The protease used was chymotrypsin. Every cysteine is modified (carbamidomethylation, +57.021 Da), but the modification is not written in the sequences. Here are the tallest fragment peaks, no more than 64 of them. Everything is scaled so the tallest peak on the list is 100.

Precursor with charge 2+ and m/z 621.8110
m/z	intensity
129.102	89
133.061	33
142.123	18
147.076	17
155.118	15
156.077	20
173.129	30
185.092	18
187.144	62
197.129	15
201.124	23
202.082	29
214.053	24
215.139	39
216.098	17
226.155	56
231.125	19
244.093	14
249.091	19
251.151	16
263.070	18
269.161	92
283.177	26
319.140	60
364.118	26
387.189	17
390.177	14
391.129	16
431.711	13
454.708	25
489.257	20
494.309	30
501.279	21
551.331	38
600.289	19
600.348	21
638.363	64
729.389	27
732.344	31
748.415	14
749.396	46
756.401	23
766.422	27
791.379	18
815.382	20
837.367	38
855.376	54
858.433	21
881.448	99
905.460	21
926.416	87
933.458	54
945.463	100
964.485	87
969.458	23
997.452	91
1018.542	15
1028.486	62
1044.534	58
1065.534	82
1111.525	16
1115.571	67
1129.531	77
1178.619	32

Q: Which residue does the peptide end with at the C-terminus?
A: Leucine or isoleucine, symbol L/I.

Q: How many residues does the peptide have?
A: Its length is 11 residues.

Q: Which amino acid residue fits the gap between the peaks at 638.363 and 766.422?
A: Peak-to-peak difference 128.059; matches glutamine (Q), residue mass 128.059.

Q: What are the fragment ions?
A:
ion	m/z
a2	187.144
b2-H2O	197.129
b2	215.139
y2-H2O	251.151
y2	269.161
internal GPK	283.177
internal TM(ox)D	364.118
internal M(ox)DQ	391.129
y4	494.309
y5	551.331
y6	638.363
y7-H2O	748.415
y7-NH3	749.396
y7	766.422
y8	881.448
y9-CH4SO	964.485
y9	1028.486
y10-CH4SO	1065.534
b10	1111.525
y10	1129.531

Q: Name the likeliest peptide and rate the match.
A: ITM(ox)DQSGPKHL, near certain, 99%